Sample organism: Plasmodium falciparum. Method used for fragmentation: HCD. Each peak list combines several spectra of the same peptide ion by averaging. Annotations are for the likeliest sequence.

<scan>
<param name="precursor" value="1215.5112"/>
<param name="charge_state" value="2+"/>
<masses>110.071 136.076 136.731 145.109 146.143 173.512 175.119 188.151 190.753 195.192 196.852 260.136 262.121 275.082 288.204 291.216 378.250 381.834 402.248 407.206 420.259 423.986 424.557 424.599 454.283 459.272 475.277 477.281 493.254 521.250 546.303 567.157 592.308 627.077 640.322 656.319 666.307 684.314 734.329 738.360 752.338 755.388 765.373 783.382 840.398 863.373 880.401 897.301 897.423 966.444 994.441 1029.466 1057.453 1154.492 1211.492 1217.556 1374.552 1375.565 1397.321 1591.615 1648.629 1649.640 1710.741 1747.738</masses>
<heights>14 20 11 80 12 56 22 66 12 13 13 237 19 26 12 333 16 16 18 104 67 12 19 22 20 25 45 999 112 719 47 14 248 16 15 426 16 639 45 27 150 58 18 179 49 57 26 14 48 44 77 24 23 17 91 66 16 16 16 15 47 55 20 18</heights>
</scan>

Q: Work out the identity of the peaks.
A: 291.22 -> y1, 420.26 -> y2, 477.28 -> y3, 260.14 -> b1, 407.21 -> b2, 521.25 -> b3, 684.31 -> b4, 783.38 -> b5, 840.40 -> b6, 897.42 -> b7, 1057.45 -> b8, 402.25 -> y2-H2O, 459.27 -> y3-H2O, 734.33 -> y5-NH3, 666.31 -> b4-H2O, 765.37 -> b5-H2O, 880.40 -> b7-NH3, 493.25 -> a3, 656.32 -> a4, 755.39 -> a5, 1029.47 -> a8, 262.12 -> int FN, 275.08 -> int C[Carbamidomethyl]N, 136.08 -> Y immonium, 145.11 -> tag ion

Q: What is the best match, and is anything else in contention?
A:
1) [iTRAQ4plex]-DFNYVGGC[Carbamidomethyl]YGC[Carbamidomethyl]NQC[Carbamidomethyl]NGEK[iTRAQ4plex] (99%)